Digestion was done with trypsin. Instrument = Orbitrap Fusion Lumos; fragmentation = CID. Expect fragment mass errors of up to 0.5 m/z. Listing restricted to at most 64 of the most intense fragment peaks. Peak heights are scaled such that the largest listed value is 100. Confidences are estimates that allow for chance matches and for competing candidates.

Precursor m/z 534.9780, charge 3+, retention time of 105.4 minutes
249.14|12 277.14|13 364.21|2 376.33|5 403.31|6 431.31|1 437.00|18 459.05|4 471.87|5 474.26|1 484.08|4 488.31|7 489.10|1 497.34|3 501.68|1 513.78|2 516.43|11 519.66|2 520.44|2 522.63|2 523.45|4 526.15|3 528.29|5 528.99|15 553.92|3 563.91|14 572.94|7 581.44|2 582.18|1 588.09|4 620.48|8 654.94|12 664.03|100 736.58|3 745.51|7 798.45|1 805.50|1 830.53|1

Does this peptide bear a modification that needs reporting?
Yes, report a TMT 6/10/11-plex tag on K12.

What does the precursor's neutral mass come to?
1601.912 Da, obtained as 3 × (m/z − 1.00728).

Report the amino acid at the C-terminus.
Lysine, symbol K.

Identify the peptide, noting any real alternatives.
LYSLALHPNAFK(+229.16)
Probability correct: 99%

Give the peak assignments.
| m/z | ion |
|---|---|
| 249.14 | a2 |
| 277.14 | b2 |
| 376.33 | y1 |
| 403.31 | y5²⁺ |
| 437.00 | y10-H2O³⁺ |
| 471.87 | y6²⁺ |
| 523.45 | y2 |
| 528.29 | y7²⁺ |
| 563.91 | y8²⁺ |
| 620.48 | y9²⁺ |
| 654.94 | y10-H2O²⁺ |
| 664.03 | y10²⁺ |
| 736.58 | y11-H2O²⁺ |
| 745.51 | y11²⁺ |
| 798.45 | b7 |

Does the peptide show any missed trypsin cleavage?
None present.

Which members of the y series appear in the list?
y1, y2, y5, y6, y7, y8, y9, y10 and y11.

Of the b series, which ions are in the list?
b2 and b7.